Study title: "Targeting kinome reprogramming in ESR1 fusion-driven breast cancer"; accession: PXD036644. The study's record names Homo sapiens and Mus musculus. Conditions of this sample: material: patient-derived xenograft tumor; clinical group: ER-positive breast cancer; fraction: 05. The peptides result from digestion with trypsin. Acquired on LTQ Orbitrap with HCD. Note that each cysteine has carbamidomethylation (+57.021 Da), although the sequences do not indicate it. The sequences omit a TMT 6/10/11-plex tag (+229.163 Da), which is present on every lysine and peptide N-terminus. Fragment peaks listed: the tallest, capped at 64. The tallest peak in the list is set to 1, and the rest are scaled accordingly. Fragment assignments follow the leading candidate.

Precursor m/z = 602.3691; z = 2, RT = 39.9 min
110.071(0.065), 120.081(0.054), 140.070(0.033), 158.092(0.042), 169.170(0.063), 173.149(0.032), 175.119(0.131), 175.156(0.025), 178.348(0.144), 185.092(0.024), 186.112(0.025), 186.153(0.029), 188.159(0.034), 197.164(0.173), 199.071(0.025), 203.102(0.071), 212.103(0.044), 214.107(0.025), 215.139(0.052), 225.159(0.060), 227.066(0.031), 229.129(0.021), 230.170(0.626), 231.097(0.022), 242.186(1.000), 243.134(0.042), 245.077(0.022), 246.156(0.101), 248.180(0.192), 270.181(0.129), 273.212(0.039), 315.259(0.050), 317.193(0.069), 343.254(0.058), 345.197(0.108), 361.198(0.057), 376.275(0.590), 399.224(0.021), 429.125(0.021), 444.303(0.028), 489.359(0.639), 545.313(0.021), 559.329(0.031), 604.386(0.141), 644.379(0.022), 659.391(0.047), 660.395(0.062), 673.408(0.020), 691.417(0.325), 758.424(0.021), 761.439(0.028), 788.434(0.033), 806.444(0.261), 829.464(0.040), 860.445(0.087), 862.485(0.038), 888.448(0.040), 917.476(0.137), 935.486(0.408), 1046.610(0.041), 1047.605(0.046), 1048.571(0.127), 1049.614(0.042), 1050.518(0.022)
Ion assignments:
* 376.28 = y1
* 659.39 = y4
* 343.25 = b1
* 444.30 = b2
* 545.31 = y3-NH3
* 315.26 = a1
* 230.17 = intact tag
Match: LTTPADK, probability 65%; LSTRRWR, probability 10%; none of these, probability 25%
Different peptides fit this precursor.